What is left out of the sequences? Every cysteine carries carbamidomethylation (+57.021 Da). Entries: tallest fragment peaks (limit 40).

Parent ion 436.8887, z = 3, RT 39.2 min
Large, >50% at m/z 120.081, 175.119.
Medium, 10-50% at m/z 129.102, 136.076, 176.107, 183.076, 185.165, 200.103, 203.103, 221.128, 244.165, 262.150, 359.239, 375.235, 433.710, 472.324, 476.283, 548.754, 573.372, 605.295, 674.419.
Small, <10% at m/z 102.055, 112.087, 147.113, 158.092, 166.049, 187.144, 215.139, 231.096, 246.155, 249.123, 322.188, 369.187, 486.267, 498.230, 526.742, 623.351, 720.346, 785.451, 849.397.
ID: VLTEENEYRR
How sure: very high
Share of listed intensity explained: 28%
Cleavages seen: 6 of 9
Ion assignments:
175.119	y1 +R
369.187	y5++
433.710	y6++ +E
498.230	y7++ +E
548.754	y8++ +T
605.295	y9++ +L
158.092	y1-NH3
720.346	y5-NH3
185.165	a2
102.055	imm E
112.087	imm R-NH3
136.076	imm Y

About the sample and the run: Material from Arabidopsis thaliana was analysed. The sample: genotype: FER-GFP transgenic; treatment: FER-GFP pull-down. Enzymatic digestion was performed using trypsin. Spectra were acquired by HCD fragmentation; the instrument was Q Exactive Plus.